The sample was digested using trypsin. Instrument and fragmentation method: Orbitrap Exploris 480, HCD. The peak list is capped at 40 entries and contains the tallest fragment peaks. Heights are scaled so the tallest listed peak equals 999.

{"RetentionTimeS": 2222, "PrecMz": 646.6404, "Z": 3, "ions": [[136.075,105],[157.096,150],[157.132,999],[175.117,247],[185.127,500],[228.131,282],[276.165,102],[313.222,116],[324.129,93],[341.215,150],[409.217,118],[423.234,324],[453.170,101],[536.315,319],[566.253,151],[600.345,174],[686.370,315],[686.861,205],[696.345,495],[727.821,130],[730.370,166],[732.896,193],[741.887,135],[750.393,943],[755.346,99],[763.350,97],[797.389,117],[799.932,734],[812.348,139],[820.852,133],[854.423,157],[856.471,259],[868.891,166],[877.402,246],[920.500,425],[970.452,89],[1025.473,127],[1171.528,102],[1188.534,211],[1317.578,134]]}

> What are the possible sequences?
ALIDAHEYGNGTC[Carbamidomethyl]LFTR
ID confidence: 0.99

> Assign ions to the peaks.
175.117 -> y1 | 276.165 -> y2 | 423.234 -> y3 | 536.315 -> y4 | 696.345 -> y5 | 797.389 -> y6 | 854.423 -> y7 | 1025.473 -> y9 | 1188.534 -> y10 | 1317.578 -> y11 | 727.821 -> y12 2+ | 763.350 -> y13 2+ | 820.852 -> y14 2+ | 877.402 -> y15 2+ | 185.127 -> b2 | 970.452 -> b9 | 1171.528 -> y10-NH3 | 812.348 -> y14-NH3 2+ | 868.891 -> y15-NH3 2+ | 157.132 -> a2 | 324.129 -> DAH internal | 453.170 -> DAHE internal | 136.075 -> Y immonium